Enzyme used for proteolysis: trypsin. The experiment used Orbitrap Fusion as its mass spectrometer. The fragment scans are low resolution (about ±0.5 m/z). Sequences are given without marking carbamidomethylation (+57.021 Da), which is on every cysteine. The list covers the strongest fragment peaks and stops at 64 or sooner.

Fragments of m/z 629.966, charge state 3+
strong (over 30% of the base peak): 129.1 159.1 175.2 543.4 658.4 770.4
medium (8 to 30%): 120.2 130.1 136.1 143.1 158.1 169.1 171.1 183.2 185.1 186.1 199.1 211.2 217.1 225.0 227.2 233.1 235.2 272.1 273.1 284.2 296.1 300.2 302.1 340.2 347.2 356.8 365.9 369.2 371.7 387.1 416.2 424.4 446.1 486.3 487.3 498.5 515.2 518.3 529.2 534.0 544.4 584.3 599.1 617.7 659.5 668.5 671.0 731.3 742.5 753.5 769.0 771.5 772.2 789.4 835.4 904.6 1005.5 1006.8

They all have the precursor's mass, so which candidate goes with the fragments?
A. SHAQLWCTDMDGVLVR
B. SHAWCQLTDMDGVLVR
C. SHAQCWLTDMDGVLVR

(C)

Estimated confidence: high
What each peak is:
- y5, 543.4
- imm(W), 159.1
- y1, 175.2
- y6, 658.4
- b6, 770.4
- y9, 1005.5
- b5, 584.3
- y5 isotope, 544.4
- y7, 789.4
- y4, 486.3
- y6 isotope, 659.5
- b6 isotope, 771.5
- y3, 387.1
- y8, 904.6
- y1-NH3, 158.1
- b3, 296.1